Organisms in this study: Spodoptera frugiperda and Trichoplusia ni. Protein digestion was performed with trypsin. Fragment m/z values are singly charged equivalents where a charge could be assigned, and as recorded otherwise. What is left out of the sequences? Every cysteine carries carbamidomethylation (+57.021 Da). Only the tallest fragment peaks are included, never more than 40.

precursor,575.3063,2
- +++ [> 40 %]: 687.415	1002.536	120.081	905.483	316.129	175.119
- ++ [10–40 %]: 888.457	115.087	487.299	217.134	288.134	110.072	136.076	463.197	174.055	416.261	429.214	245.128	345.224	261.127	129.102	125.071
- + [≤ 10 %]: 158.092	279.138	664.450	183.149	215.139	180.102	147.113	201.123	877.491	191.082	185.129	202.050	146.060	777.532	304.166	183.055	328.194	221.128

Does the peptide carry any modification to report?
Modified: yes (dioxidation on W3).

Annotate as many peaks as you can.
175.119: y1 +R
345.224: y3 +GL
416.261: y4 +A
487.299: y5 +A
687.415: y7 +LS
905.483: y8 +W(+31.99)
1002.536: y9 +P
245.128: b2 +FP
463.197: b3 +W(+31.99)
158.092: y1-NH3
328.194: y3-NH3
888.457: y8-NH3
217.134: a2
201.123: internal LS
288.134: internal PW(+31.99)-CO
316.129: internal PW(+31.99)
429.214: internal PW(+31.99)L
120.081: immonium F

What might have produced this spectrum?
FPW(+31.99)LSAAGLR, probability 0.90

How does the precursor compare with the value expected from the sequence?
Computed m/z 575.3062, giving +0.2 ppm error.

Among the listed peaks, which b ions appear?
b2 and b3.

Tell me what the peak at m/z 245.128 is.
The peak at m/z 245.128 is the ion b2, which here means the first 2 residues (FP), charge 1+.